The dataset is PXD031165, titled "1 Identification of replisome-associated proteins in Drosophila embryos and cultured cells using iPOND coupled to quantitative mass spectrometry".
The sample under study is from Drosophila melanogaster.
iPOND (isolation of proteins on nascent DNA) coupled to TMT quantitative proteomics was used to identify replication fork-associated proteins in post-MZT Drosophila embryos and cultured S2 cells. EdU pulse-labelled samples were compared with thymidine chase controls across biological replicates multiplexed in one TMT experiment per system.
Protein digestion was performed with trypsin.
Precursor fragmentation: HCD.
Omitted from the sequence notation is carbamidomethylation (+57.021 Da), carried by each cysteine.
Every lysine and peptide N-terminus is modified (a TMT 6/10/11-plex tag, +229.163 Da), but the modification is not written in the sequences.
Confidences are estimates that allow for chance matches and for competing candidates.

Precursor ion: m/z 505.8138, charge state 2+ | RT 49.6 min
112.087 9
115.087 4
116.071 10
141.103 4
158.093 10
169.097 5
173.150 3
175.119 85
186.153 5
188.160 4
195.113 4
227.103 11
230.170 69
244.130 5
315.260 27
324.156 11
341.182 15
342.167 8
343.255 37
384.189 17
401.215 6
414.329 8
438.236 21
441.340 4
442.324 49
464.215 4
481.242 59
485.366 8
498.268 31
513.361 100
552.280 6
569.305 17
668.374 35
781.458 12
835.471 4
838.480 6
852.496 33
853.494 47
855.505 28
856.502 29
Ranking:
* IVAPPER, probability 0.99
PTMs: only the fixed ones | Formula: C43[13C]4H80N11[15N]O12 | Error: +0.7 ppm | Explained intensity: 72% | Bond coverage: 5 of 6 | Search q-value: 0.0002 | Measured neutral mass: 1009.613 Da | Order not shown by the fragments: P5-E6
Peak assignments:
112.09 Imm-R-NH3
141.10 int AP-CO
158.09 y1-NH3
169.10 int AP
175.12 y1
195.11 int PP
227.10 int PE
230.17 intact tag
315.26 a1
324.16 int PPE
343.26 b1
384.19 y3-NH3
401.22 y3
414.33 a2
442.32 b2
481.24 y4-NH3
485.37 a3
498.27 y4
513.36 b3
552.28 y5-NH3
569.31 y5
668.37 y6